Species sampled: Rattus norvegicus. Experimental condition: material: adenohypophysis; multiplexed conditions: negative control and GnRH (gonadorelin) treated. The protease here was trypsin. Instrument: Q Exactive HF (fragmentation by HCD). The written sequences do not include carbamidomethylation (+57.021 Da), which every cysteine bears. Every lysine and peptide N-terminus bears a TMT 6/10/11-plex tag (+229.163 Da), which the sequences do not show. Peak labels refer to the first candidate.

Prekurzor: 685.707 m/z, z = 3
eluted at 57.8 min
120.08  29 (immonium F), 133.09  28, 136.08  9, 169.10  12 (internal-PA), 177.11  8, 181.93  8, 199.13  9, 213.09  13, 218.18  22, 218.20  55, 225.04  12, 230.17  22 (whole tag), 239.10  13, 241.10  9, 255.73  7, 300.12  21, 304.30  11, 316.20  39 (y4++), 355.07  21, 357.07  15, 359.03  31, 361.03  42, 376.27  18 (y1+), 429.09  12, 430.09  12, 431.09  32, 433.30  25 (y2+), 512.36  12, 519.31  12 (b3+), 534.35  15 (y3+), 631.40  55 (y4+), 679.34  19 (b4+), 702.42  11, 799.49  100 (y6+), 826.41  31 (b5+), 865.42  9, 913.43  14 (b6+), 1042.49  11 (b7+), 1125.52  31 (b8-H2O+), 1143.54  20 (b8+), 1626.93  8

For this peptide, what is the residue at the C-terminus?
Lysine, written K.

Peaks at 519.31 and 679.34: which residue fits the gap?
Gap 160.03: cysteine (C) with carbamidomethylation, residue mass 160.03.

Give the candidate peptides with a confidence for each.
AAFCFSETIPAPTGK
Posterior probability: 99%
Alternatives: none close

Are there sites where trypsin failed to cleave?
No, none.

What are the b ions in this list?
b3, b4, b5, b6, b7 and b8.

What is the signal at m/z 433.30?
The peak at m/z 433.30 is y2+: the last 2 residues (GK), charge 1+.

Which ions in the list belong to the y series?
y1, y2, y3, y4 and y6.